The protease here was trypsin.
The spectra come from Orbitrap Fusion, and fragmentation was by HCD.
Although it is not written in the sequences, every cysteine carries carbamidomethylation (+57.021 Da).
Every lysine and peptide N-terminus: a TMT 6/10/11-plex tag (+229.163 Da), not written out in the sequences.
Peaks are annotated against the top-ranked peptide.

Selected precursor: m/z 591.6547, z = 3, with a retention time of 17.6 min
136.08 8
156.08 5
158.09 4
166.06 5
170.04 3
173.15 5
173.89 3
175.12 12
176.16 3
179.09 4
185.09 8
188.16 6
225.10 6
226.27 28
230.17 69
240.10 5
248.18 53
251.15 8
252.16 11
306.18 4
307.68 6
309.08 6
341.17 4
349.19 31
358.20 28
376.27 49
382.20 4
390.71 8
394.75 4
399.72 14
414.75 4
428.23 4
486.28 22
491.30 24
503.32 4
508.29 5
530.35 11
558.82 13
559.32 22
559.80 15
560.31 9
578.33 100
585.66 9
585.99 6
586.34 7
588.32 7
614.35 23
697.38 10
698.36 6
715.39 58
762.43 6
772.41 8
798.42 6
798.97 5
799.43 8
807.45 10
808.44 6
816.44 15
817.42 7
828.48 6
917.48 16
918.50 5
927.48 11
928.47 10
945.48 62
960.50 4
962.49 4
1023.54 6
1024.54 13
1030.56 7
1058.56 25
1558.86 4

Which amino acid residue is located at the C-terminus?
Lysine, symbol K.

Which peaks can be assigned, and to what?
376.27  y(1)
491.30  y(2)
578.33  y(3)
358.20  y(4)^2
828.48  y(5)
414.75  y(5)^2
486.28  b(2)
614.35  b(3)
715.39  b(4)
816.44  b(5)
945.48  b(6)
1058.56  b(7)
349.19  y(4)-H2O^2
697.38  b(4)-H2O
698.36  b(4)-NH3
798.42  b(5)-H2O
927.48  b(6)-H2O
917.48  a(6)
1030.56  a(7)
585.99  parent-NH3^3
225.10  internal HS
251.15  internal IH
230.17  intact tag

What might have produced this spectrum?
{"QQQTTEIHSDK": "secure, 99%"}

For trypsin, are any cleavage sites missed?
No.

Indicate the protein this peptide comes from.
Tubulin polyglutamylase TTLL5 (TTLL5, Q6EMB2), residues 855 to 865.

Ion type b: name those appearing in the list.
b2, b3, b4, b5, b6 and b7.